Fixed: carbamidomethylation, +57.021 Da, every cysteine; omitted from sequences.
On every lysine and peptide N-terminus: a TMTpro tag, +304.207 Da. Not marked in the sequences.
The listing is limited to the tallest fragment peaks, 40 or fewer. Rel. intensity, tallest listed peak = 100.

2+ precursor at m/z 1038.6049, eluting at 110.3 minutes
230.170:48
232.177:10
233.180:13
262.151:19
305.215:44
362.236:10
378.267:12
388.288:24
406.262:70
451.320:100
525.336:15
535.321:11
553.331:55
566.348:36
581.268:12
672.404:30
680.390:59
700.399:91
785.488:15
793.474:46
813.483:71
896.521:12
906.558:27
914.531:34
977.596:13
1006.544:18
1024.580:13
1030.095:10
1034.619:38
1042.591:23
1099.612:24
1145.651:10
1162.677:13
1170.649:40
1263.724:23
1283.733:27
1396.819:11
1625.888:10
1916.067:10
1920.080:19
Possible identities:
- TFFLTQGALLNDK [80%]
- TFFLTQGALINDK [20%]
These differ only by I and L, which have the same mass.
Peak assignments for the leading candidate: y1 = 451.320, y2 = 566.348, y3 = 680.390, y4 = 793.474, y5 = 906.558, y6 = 977.596, y7 = 1034.619, y8 = 1162.677, y9 = 1263.724, b1 = 406.262, b2 = 553.331, b3 = 700.399, b4 = 813.483, b5 = 914.531, b6 = 1042.591, b7 = 1099.612, b8 = 1170.649, b9 = 1283.733, b10 = 1396.819, b12 = 1625.888, y8-NH3 = 1145.651, b2-H2O = 535.321, b5-H2O = 896.521, b6-H2O = 1024.580, a1 = 378.267, a2 = 525.336, a3 = 672.404, a4 = 785.488, precursor-NH3^2 = 1030.095, tag ion = 305.215

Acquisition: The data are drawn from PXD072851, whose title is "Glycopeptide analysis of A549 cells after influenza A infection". Conditions of this sample: organism: Homo sapiens; influenza A virus; strain: A549; material: cells; fraction: F13. The digest was prepared with trypsin. Dissociation method: HCD.